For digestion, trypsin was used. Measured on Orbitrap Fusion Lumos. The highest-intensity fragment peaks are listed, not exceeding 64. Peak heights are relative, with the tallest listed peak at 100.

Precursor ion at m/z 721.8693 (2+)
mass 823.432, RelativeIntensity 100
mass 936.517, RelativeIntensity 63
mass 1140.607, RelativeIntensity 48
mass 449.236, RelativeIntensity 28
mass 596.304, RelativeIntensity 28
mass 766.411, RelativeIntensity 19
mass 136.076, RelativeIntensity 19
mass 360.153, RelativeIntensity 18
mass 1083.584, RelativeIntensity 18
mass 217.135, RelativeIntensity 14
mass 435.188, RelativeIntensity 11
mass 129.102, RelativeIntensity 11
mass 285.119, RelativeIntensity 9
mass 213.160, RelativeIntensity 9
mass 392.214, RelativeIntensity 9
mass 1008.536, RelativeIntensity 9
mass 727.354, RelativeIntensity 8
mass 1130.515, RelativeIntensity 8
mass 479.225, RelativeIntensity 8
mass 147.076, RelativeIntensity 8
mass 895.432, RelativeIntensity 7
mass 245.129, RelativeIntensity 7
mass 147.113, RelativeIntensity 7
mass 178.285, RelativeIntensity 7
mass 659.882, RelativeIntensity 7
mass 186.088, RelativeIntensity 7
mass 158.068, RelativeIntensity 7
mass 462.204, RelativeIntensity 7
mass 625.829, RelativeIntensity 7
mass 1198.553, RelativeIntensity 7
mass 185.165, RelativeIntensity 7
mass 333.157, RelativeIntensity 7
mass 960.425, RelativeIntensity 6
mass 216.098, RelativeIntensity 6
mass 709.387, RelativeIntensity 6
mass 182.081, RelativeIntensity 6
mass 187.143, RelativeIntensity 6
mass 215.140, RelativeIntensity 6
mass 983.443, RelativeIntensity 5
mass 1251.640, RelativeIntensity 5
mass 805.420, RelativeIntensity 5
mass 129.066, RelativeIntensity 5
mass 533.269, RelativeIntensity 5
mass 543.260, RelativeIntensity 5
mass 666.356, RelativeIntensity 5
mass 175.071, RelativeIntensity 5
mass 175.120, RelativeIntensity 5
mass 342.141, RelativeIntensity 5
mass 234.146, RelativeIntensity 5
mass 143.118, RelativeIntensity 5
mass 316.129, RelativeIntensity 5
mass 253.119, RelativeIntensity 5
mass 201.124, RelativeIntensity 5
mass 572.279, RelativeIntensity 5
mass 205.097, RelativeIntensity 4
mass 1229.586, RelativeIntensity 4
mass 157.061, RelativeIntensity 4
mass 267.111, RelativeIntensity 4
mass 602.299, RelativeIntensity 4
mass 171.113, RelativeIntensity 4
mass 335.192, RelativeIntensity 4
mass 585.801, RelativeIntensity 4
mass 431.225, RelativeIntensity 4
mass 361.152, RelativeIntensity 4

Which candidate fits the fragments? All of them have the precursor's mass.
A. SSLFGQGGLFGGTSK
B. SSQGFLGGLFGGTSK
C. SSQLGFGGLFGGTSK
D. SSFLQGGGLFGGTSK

Candidate B. Match counts for b and y ions: 10 for A, 14 for B, 11 for C and 10 for D.

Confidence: high
Interpreted peaks: 129.102 = y1-H2O, 143.118 = internal LG-CO, 147.076 = a2, 147.113 = y1, 157.061 = b2-H2O, 171.113 = internal LG, 175.071 = b2, 186.088 = internal QG, 205.097 = internal GF, 216.098 = internal SQ, 234.146 = y2, 285.119 = b3-H2O, 333.157 = internal QGF, 335.192 = y3, 342.141 = b4-H2O, 360.153 = b4, 392.214 = y4, 431.225 = y5-H2O, 449.236 = y5, 596.304 = y6, 602.299 = b6-H2O, 625.829 = y13-H2O^2, 709.387 = y7, 766.411 = y8, 805.420 = y9-H2O, 823.432 = y9, 936.517 = y10, 1083.584 = y11, 1140.607 = y12, 1251.640 = y13-NH3